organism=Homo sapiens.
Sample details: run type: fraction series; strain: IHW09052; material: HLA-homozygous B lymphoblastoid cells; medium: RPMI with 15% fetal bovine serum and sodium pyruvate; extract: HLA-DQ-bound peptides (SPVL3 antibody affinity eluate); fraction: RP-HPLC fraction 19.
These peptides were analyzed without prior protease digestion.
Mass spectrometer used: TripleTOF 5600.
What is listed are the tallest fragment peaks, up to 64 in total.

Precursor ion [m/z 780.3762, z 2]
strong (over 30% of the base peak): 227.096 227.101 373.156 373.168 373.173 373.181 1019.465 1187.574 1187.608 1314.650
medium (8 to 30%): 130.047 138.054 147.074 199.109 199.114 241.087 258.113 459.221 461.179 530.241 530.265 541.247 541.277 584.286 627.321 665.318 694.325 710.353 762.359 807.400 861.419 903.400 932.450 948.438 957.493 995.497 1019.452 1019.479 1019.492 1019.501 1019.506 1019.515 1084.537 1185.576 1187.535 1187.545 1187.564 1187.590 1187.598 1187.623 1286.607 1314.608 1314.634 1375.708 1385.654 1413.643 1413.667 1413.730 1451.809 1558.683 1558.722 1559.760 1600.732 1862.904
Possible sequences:
  SPPPYTAYAAPAPEQ (confidence 90%)
PTMs: none
Formula: C72H102N16O23
Monoisotopic mass: 1558.7304 Da
Share of listed intensity explained: 16%
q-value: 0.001
Protein match: Pleckstrin homology domain-containing family B member 2 (PLEKHB2, Q96CS7)
Location: 128-142
Taxon: Homo sapiens
Observed mass: 1558.738 Da
Order not shown by the fragments: S1-A9, P11-A12, P13-E14
Matched peaks: 147.074 y1, 258.113 y2-18, 373.173 y3, 665.318 y7-18, 948.438 b9, 1019.479 b10, 1187.574 b12, 1413.667 b14